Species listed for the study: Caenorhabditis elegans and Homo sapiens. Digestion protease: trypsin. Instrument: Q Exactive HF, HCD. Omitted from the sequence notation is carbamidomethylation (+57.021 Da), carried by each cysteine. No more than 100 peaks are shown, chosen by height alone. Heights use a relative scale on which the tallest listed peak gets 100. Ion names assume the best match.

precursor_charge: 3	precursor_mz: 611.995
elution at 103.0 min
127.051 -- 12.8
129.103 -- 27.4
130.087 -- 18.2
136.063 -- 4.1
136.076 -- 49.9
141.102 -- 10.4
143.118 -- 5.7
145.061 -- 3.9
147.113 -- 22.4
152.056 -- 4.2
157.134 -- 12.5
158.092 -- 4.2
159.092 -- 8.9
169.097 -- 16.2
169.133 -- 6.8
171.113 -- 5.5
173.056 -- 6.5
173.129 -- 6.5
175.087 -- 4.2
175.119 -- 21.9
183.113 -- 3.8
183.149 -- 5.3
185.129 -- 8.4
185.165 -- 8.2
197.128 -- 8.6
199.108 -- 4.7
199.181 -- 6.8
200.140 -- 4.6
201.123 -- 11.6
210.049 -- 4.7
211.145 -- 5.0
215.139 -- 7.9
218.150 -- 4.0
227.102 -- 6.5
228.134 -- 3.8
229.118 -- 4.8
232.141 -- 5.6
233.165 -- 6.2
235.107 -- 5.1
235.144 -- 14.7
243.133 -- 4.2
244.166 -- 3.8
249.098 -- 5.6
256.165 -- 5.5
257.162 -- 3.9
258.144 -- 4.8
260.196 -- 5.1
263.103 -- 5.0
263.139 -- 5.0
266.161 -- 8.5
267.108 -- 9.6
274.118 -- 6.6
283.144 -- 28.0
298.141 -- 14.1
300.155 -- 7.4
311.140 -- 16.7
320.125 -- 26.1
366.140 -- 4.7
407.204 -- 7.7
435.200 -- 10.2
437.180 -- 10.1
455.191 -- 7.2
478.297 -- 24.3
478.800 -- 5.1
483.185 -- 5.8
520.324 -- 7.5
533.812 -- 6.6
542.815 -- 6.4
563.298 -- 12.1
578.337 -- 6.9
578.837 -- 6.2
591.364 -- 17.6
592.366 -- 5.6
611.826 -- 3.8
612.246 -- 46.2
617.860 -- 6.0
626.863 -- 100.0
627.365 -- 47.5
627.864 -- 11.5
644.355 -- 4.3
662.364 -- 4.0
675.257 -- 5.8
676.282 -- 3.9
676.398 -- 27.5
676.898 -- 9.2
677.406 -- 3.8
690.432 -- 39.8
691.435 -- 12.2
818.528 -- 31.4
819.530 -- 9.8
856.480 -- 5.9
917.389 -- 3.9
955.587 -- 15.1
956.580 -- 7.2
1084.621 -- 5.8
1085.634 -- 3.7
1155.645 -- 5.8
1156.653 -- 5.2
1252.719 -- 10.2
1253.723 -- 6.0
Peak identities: 136.08 [imm(Y)], 141.10 [int(PA-CO)], 143.12 [int(VA-CO)], 145.06 [a2+], 158.09 [y1-NH3+], 169.10 [int(PA)], 169.13 [int(VP-CO)], 171.11 [int(VA)], 173.06 [b2+], 175.12 [y1+], 197.13 [int(VP)], 235.11 [int(DF-CO)], 235.14 [int(YV-CO)], 249.10 [int(EH-H2O)], 257.16 [y2-NH3+], 263.10 [int(DF)], 263.14 [int(YV)], 266.16 [int(HK)], 267.11 [int(EH)], 283.14 [int(FY-CO)], 298.14 [int(PAE)], 311.14 [int(FY)], 320.13 [b3+], 435.20 [int(PAEH)], 455.19 [a4+], 478.30 [y8++], 478.80 [y8++ isotope], 483.19 [b4+], 520.32 [y4+], 533.81 [y9-H2O++], 542.82 [y9++], 563.30 [int(PAEHK)], 578.34 [y10++], 578.84 [y10++ isotope], 591.36 [y5+], 592.37 [y5+ isotope], 617.86 [y11-H2O++], 626.86 [y11++], 627.37 [y11++ isotope], 627.86 [y11++ 2nd isotope], 662.36 [int(PAEHKV)], 676.40 [y12++], 676.90 [y12++ isotope], 677.41 [y12++ 2nd isotope], 690.43 [y6+], 691.44 [y6+ isotope], 818.53 [y7+], 819.53 [y7+ isotope], 955.59 [y8+], 1084.62 [y9+], 1085.63 [y9+ isotope], 1252.72 [y11+], 1253.72 [y11+ isotope]
Possible sequences: {"GDFYVPAEHKVAFVVR": "99%"}
Molecular formula: C87H128N22O22 | Intensity explained: 67% | Taxon: Caenorhabditis elegans | Neutral mass: 1832.963 Da | Residues the ladder does not order: G1-D2, F13-V15